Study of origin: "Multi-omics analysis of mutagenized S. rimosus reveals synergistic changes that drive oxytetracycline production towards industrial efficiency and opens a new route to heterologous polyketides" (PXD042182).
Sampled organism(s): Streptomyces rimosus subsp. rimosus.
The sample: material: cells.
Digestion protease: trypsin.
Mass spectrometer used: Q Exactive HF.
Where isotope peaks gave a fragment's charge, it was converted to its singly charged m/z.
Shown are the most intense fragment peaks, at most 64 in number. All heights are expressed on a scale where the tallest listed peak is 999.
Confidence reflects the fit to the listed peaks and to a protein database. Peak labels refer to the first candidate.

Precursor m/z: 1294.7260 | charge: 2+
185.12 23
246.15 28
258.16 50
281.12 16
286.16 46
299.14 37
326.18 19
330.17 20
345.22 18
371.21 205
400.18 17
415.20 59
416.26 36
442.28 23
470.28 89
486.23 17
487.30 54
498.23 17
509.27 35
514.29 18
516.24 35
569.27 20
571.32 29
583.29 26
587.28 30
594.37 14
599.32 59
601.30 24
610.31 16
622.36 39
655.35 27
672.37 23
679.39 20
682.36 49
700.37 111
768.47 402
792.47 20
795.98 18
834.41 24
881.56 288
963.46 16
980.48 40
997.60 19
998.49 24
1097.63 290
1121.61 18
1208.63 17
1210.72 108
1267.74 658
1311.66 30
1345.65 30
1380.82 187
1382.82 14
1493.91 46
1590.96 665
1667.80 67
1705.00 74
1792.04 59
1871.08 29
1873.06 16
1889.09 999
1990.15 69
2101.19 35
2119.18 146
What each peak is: 345.22 -> y3 +VAR | 416.26 -> y4 +A | 487.30 -> y5 +A | 768.47 -> y8 +PAL | 881.56 -> y9 +I | 1097.63 -> y11 +TD | 1210.72 -> y12 +I | 1267.74 -> y13 +G | 1380.82 -> y14 +L | 1493.91 -> y15 +L | 1590.96 -> y16 +P | 795.98 -> y16(2+) | 1705.00 -> y17 +N | 1792.04 -> y18 +S | 1889.09 -> y19 +P | 1990.15 -> y20 +T | 2119.18 -> y21 +E | 371.21 -> b3 +AIW | 470.28 -> b4 +V | 599.32 -> b5 +E | 700.37 -> b6 +T | 998.49 -> b9 +PSN | 1208.63 -> b11 +PL | 1871.08 -> y19-H2O | 682.36 -> b6-H2O | 980.48 -> b9-H2O | 442.28 -> a4 | 571.32 -> a5 | 672.37 -> a6 | 258.16 -> int(WV-CO) | 281.12 -> int(PSN-H2O) | 286.16 -> int(WV) | 299.14 -> int(PSN) | 330.17 -> int(VET) | 400.18 -> int(TPSN) | 415.20 -> int(WVE) | 509.27 -> int(PSNPL) | 516.24 -> int(WVET) | 622.36 -> int(PSNPLL)
Leading candidate: AIWVETPSNPLLGITDIPALAAVAR
Posterior probability: 99%
Runners-up: none
PTMs: none; Elemental formula: C119H194N30O34; Calculated monoisotopic mass: 2587.4374 Da; Backbone bonds with an ion: 17 of 24; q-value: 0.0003; Precursor neutral mass: 2587.437 Da; Order taken from the database: A1-W3, T15-D16, P18-L20, V23-R25